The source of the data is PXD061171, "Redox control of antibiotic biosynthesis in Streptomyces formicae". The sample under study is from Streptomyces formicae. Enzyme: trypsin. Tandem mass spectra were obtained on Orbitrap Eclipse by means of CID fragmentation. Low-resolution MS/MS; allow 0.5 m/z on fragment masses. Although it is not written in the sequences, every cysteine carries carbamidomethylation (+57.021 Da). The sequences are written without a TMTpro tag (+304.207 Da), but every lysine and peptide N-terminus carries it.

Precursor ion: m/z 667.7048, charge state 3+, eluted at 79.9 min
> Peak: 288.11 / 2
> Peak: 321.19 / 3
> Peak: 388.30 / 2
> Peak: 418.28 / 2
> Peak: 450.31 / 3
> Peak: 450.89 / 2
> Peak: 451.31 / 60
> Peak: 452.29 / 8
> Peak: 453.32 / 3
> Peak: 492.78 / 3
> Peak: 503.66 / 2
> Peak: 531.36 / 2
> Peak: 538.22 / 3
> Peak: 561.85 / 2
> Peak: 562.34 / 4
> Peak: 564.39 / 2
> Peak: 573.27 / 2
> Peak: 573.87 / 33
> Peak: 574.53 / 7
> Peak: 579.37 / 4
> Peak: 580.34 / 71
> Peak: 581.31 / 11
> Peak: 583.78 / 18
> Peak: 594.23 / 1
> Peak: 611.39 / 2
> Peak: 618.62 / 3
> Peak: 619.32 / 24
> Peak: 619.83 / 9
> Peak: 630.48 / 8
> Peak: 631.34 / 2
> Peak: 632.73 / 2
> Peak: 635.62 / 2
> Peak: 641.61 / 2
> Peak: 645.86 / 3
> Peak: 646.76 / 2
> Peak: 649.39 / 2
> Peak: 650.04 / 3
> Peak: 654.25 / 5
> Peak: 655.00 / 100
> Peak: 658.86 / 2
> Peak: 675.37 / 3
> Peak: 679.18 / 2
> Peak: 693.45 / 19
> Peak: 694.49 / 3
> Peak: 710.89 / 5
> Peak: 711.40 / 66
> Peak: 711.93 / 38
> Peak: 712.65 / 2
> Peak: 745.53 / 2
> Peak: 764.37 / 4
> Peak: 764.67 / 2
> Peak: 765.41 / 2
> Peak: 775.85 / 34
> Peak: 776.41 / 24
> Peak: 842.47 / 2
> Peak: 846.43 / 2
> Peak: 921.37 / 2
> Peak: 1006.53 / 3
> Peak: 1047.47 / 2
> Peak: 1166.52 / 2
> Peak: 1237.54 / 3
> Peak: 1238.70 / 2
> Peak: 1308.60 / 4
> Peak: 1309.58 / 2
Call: LLVDTCCAALEK
Match confidence: 0.99
PTMs: only the fixed ones | Chemical formula: C74[13C]14H151N17[15N]4O26S2 | Precursor error: -0.3 ppm | Share of listed intensity explained: 70% | Backbone bonds with an ion: 10 of 11 | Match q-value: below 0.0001
Annotation:
y_1 +K	451.31
y_2 +E	580.34
y_3 +L	693.45
y_4 +A	764.37
b_1 +L	418.28
b_2 +L	531.36
b_3 +V	630.48
b_5 +DT	846.43
b_6 +C	1006.53
b_7^2 +C	583.78
b_8 +A	1237.54
b_8^2	619.32
b_9 +A	1308.60
b_9^2	655.00
b_10^2 +L	711.40
b_11^2 +E	775.85
y_2-H2O	562.34
y_3-H2O	675.37
b_9-H2O^2	645.86
y_1 M+1	452.29
y_2 M+1	581.31
b_3 M+1	631.34
y_3 M+1	694.49
b_8 M+1	1238.70
b_9 M+1	1309.58